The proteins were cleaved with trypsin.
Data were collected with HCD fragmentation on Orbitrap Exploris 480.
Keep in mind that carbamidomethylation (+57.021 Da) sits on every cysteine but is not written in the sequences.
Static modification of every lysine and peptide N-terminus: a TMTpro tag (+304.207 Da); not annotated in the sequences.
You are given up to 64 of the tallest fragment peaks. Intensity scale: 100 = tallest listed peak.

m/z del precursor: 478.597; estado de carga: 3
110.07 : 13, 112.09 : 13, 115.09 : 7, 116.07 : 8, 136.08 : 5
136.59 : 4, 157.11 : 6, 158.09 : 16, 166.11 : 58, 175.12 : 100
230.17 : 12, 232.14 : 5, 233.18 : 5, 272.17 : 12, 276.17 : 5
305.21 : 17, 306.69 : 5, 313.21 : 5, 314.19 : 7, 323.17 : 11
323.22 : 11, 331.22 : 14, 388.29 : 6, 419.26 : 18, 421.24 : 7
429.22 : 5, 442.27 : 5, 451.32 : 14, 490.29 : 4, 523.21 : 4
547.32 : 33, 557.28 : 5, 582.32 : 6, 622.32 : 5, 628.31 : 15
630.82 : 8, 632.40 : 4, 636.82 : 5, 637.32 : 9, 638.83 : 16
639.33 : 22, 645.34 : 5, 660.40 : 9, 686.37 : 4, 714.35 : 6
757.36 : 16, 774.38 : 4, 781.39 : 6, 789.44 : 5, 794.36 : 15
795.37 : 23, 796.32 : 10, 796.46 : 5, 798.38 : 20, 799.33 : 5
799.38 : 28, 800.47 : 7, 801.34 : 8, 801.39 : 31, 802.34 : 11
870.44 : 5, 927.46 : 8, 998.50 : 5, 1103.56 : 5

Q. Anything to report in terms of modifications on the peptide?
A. No modifications to list.

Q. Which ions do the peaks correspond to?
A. 175.12 -> y1 | 166.11 -> y2²⁺ | 547.32 -> b3 | 419.26 -> b1 | 305.21 -> intact tag | 757.36 -> y6-NH3 | 158.09 -> y1-NH3 | 628.31 -> y5-NH3 | 331.22 -> y2 | 112.09 -> immonium R-NH3 | 323.17 -> y5²⁺ | 660.40 -> b4 | 927.46 -> y8-NH3 | 314.19 -> y2-NH3 | 157.11 -> y1-H2O | 1103.56 -> b8 | 789.44 -> b5 | 313.21 -> y2-H2O | 870.44 -> y7-NH3 | 998.50 -> y9-NH3 | 557.28 -> y4-NH3 | 429.22 -> y3-NH3 | 645.34 -> y5 | 490.29 -> b2 | 774.38 -> y6 | 632.40 -> a4

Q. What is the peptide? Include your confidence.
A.
1. NAGIEAQDRR | 99%

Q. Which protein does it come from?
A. Isoform 2 of Synaptopodin (SYNPO, Q8N3V7-2), residues 670 to 679.

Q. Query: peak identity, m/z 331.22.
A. The peak at m/z 331.22 is the ion y2, which here means the last 2 residues (RR), charge 1+.

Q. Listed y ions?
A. y1, y2, y5 and y6.

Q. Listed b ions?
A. b1, b2, b3, b4, b5 and b8.